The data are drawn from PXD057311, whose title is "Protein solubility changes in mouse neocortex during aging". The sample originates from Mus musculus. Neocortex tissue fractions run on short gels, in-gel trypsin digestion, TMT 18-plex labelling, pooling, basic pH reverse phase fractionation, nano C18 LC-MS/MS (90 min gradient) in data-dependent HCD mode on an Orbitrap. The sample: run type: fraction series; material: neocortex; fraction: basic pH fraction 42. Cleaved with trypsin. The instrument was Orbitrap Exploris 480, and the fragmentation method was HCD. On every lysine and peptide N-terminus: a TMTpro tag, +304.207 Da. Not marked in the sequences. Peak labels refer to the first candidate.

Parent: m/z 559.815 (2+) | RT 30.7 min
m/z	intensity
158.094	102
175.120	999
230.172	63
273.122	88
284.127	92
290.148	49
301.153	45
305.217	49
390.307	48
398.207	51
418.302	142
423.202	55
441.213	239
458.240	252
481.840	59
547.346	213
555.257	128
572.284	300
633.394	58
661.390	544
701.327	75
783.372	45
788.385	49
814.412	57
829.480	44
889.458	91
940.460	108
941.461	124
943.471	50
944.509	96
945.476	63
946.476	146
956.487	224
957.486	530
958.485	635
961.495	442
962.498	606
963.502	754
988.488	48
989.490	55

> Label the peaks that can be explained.
y1+ +R: 175.120
y2+ +D: 290.148
y4+ +PA: 458.240
y5+ +N: 572.284
y6+ +E: 701.327
b1+ +L: 418.302
b2+ +E: 547.346
b3+ +N: 661.390
b5+ +PA: 829.480
b6+ +D: 944.509
y1-NH3+: 158.094
y2-NH3+: 273.122
y4-NH3+: 441.213
y5-NH3+: 555.257
a1+: 390.307
a3+: 633.394
internal PAD: 284.127
whole tag: 305.217

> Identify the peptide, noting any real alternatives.
  LENPADR (very high)

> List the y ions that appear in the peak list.
y1, y2, y4, y5 and y6.

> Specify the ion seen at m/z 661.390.
The ion observed at m/z 661.390 is b3+. It represents the first 3 residues (LEN), charge 1+.

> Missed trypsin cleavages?
Missed sites: 0.